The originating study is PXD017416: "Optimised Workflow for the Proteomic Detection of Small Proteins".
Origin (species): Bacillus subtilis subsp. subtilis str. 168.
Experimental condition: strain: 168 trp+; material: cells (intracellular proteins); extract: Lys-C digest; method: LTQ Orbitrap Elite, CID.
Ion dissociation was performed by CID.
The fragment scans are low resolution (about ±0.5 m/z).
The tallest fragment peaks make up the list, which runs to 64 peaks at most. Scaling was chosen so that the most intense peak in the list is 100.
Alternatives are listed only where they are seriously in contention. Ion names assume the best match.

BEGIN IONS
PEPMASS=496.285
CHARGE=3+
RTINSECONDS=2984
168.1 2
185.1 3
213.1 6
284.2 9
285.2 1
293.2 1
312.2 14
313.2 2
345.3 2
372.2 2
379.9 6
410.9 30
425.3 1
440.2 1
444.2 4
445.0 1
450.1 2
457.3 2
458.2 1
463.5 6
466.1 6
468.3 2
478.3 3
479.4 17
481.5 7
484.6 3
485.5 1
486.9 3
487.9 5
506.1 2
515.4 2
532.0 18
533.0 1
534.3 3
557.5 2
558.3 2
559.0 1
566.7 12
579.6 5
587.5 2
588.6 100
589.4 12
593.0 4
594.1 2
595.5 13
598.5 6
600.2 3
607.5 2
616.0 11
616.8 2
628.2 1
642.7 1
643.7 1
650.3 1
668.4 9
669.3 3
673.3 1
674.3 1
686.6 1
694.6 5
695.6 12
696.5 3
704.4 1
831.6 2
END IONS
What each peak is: a2+ (284.2), b2+ (312.2), y7++ (372.2), b8++ (515.4), y9++ (532.0), y5+ (557.5), y10++ (588.6), y6-H2O+ (668.4), y6-H2O+ 13C (669.3)
Likeliest peptide: [Delta:H(2)C(2)]-VWIYRGEVLPTK
Match probability: 80%
Observed mass: 1485.833 Da